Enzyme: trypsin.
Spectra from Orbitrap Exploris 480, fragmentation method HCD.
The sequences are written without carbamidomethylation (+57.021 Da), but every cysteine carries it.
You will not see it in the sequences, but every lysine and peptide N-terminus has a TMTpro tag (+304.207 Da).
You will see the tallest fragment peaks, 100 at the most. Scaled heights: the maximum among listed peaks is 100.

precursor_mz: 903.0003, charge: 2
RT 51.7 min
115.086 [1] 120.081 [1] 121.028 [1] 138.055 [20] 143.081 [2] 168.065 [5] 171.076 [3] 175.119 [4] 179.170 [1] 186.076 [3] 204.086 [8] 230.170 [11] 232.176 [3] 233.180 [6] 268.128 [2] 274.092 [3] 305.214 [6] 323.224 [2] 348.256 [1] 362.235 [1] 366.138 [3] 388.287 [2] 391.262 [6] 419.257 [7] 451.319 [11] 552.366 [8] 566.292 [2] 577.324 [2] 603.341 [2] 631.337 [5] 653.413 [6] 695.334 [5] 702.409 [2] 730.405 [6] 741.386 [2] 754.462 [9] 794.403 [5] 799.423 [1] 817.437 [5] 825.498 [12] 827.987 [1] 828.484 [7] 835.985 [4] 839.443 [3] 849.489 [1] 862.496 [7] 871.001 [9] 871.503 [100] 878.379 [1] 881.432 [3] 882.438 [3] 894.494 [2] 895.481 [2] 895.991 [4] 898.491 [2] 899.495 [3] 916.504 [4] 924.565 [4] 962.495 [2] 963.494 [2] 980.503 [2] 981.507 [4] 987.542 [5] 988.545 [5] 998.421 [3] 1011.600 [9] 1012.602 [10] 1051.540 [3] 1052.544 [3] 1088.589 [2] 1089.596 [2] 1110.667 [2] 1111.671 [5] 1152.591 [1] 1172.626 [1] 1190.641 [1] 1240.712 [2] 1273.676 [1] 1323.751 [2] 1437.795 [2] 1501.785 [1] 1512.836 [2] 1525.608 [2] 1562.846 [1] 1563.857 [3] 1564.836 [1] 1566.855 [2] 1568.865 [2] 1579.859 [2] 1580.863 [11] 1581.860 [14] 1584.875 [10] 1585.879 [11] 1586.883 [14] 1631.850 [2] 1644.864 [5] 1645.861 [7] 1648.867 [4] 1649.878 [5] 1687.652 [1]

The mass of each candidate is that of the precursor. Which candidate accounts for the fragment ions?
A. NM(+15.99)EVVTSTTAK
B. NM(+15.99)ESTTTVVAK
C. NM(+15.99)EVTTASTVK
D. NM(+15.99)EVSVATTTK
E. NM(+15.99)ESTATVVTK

Pick D, NM(+15.99)EVSVATTTK.

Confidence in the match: confident
Fragment assignments:
305.214 → tag ion
391.262 → a1
419.257 → b1
451.319 → y1
552.366 → y2
566.292 → b2
631.337 → b3-CH4SO
653.413 → y3
695.334 → b3
730.405 → b4-CH4SO
754.462 → y4
794.403 → b4
817.437 → b5-CH4SO
825.498 → y5
871.001 → p-CH4SO^2
881.432 → b5
882.438 → b5 isotope
894.494 → p-NH3^2
916.504 → b6-CH4SO
924.565 → y6
962.495 → b6-H2O
963.494 → b6-H2O isotope
980.503 → b6
987.542 → b7-CH4SO
988.545 → b7-CH4SO isotope
1011.600 → y7
1012.602 → y7 isotope
1051.540 → b7
1052.544 → b7 isotope
1088.589 → b8-CH4SO
1089.596 → b8-CH4SO isotope
1110.667 → y8
1152.591 → b8